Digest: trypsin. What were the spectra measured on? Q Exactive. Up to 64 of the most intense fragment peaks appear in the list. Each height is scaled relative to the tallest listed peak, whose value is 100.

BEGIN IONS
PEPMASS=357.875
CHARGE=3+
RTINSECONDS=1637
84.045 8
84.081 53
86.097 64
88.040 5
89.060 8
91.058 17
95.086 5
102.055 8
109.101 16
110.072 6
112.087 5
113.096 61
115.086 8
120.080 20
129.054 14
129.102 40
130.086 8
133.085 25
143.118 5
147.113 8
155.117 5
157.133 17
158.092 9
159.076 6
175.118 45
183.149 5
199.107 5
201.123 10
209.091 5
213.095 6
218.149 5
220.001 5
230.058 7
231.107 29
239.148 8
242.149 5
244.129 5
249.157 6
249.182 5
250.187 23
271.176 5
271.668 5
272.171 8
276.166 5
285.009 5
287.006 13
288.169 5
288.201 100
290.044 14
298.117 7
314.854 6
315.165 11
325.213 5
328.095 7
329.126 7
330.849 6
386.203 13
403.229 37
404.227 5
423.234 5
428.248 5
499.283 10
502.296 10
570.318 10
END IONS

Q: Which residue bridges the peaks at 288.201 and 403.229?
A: The gap equals 115.028 and corresponds to aspartate (D), which has a residue mass of 115.027.

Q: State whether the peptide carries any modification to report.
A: Negative.

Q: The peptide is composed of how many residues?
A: Residues: 10.

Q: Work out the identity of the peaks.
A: 175.118: y1 | 288.201: y2 | 403.229: y3 | 502.296: y4 | 428.248: b4 | 499.283: b5 | 570.318: b6 | 158.092: y1-NH3 | 271.176: y2-NH3 | 386.203: y3-NH3 | 157.133: a2 | 242.149: internal AAV | 315.165: internal KDA | 84.081: Imm-K-NH3 | 86.097: Imm-L/I | 88.040: Imm-D | 112.087: Imm-R-NH3

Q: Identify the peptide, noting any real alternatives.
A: ALKDAAVDLR, probability 0.99

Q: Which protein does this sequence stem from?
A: Shikimate dehydrogenase (NADP(+)) (aroE, A0A0K2G7A2), residues 116 to 125.

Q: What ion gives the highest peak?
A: Identity of m/z 288.201: y2 - the last 2 residues (LR), charge 1+.

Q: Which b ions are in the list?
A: b4, b5 and b6.